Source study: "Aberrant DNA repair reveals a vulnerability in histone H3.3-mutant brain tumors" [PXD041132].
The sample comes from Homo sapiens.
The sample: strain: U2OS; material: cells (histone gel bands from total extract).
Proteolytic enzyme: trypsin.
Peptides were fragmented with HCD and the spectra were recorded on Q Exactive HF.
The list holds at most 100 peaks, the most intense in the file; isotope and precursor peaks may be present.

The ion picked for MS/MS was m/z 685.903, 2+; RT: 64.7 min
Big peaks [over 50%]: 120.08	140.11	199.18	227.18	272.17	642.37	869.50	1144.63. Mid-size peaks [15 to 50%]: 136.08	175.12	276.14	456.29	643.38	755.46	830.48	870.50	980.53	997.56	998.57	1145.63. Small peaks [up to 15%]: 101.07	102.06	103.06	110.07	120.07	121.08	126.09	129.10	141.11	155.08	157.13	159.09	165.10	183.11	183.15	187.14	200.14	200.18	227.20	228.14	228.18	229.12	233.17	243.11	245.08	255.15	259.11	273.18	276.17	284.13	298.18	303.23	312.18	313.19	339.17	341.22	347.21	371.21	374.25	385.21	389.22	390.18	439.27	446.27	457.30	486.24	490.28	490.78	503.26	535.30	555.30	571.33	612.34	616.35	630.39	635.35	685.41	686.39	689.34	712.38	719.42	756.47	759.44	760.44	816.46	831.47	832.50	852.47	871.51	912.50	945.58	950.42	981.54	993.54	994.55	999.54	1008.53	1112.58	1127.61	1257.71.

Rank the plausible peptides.
LLFQNLWK[Propionyl]PR
Confidence in the match: 90%

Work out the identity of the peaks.
175.12: y1 | 272.17: y2 | 456.29: y3 | 642.37: y4 | 755.46: y5 | 869.50: y6 | 997.56: y7 | 1144.63: y8 | 1257.71: y9 | 227.18: b2 | 374.25: b3 | 616.35: b5 | 255.15: y2-NH3 | 439.27: y3-NH3 | 852.47: y6-NH3 | 980.53: y7-NH3 | 1127.61: y8-NH3 | 199.18: a2 | 200.14: internal NL-CO | 228.14: internal NL | 243.11: internal QN | 276.14: internal FQ | 371.21: internal WK[Propionyl] | 389.22: internal LFQ | 390.18: internal FQN | 503.26: internal LFQN | 101.07: imm. Q | 120.08: imm. F | 159.09: imm. W | 121.08: imm. F iso1 | 200.18: a2 iso1 | 228.18: b2 iso1 | 273.18: y2 iso1 | 457.30: y3 iso1 | 643.38: y4 iso1 | 756.47: y5 iso1 | 870.50: y6 iso1 | 871.51: y6 iso2 | 981.54: y7-NH3 iso1 | 998.57: y7 iso1 | 1145.63: y8 iso1

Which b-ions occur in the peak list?
b2, b3 and b5.

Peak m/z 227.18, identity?
It is b2 at m/z 227.18: the first 2 residues (LL), charge 1+.

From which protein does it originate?
Eukaryotic translation initiation factor 4E type 2 (EIF4E2, O60573), residues 232 to 241.

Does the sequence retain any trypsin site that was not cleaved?
No site was missed.